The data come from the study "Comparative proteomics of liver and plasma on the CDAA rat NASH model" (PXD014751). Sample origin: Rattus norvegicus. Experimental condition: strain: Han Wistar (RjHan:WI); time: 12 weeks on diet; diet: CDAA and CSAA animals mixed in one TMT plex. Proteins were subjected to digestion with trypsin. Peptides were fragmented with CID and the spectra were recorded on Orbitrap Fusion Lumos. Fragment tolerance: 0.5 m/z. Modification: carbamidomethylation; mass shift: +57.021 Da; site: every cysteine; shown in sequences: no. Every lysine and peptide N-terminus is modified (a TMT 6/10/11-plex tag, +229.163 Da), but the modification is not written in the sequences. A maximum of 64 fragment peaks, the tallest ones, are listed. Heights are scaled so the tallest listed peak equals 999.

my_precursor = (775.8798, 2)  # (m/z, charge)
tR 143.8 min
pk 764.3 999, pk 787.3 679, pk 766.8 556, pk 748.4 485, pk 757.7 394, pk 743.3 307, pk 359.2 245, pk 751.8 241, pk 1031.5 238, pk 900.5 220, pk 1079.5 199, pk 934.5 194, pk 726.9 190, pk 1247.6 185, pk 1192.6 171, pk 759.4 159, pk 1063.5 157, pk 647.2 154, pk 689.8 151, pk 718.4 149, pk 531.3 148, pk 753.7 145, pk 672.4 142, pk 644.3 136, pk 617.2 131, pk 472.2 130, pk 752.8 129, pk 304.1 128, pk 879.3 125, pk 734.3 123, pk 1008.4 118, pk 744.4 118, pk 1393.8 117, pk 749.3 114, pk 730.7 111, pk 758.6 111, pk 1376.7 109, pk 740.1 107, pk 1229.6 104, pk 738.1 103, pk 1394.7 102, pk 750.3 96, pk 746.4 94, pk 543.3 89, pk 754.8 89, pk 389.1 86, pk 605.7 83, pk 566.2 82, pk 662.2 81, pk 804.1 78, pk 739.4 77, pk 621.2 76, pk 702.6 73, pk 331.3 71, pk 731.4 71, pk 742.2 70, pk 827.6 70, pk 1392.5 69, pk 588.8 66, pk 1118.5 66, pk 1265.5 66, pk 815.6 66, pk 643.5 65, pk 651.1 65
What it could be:
  ELAEDIMSEER (near certain)
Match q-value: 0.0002
Protein's organism: Rattus norvegicus
Observed mass: 1549.745 Da
Order not shown by the fragments: none
Assignments:
y2: 304.1
y5: 651.1
y6: 764.3
y7: 879.3
y8: 1008.4
y9: 1079.5
y10: 1192.6
b1: 359.2
b2: 472.2
b3: 543.3
b4: 672.4
b5: 787.3
b6: 900.5
b7: 1031.5
b8: 1118.5
b9: 1247.6
b10: 1376.7
b9-H2O: 1229.6
a1: 331.3
a4: 644.3
a5: 759.4
precursor-H2O²⁺: 766.8